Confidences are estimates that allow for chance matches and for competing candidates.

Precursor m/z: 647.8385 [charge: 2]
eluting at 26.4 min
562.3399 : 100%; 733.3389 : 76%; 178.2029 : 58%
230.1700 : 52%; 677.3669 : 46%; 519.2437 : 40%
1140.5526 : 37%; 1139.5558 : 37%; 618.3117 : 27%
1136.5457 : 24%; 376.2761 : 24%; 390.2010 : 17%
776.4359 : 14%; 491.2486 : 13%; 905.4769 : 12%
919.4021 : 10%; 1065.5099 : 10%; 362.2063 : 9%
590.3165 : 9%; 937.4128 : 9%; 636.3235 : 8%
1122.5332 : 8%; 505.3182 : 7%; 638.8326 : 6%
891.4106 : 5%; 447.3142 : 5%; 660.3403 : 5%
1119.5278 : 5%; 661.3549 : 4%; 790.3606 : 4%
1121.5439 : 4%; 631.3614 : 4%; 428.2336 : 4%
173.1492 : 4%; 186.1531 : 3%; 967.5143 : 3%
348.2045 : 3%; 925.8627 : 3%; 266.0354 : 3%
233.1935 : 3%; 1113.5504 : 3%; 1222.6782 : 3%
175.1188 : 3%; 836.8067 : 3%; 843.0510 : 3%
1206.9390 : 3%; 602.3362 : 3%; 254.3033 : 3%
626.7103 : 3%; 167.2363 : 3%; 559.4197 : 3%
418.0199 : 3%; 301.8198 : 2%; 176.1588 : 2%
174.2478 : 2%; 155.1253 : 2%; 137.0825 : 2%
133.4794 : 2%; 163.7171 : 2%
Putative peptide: (+229.16)-C(+57.02)EVN(+0.98)GEK(+229.16)
Match probability: 99%
Competing matches: none close
Precursor error: -1.2 ppm | Backbone bonds with an ion: 6 of 6 | Source protein: Glutathione peroxidase 1 (Gpx1, P11352) | Taxon: Mus musculus | Measured neutral mass: 1293.662 Da | Residues the ladder does not order: none
Ions assigned:
- whole tag, 230.1700
- a1, 362.2063
- y1, 376.2761
- b1, 390.2010
- a2, 491.2486
- y2, 505.3182
- b2, 519.2437
- y3, 562.3399
- a3, 590.3165
- b3, 618.3117
- parent-H2O 2+, 638.8326
- y4-NH3, 660.3403
- y4, 677.3669
- b4, 733.3389
- y5, 776.4359
- b5, 790.3606
- a6, 891.4106
- y6, 905.4769
- b6, 919.4021

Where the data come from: The analysed material came from Mus musculus. Conditions of this sample: run type: fraction series; material: liver; genotype: Hlcs floxed; time: 24 h fasted; tmt mix: eGFP-injected control and iCre-injected Hlcs liver knockout; fraction: 11. For digestion, trypsin was used. How were the spectra acquired? On Orbitrap Fusion Lumos, using HCD.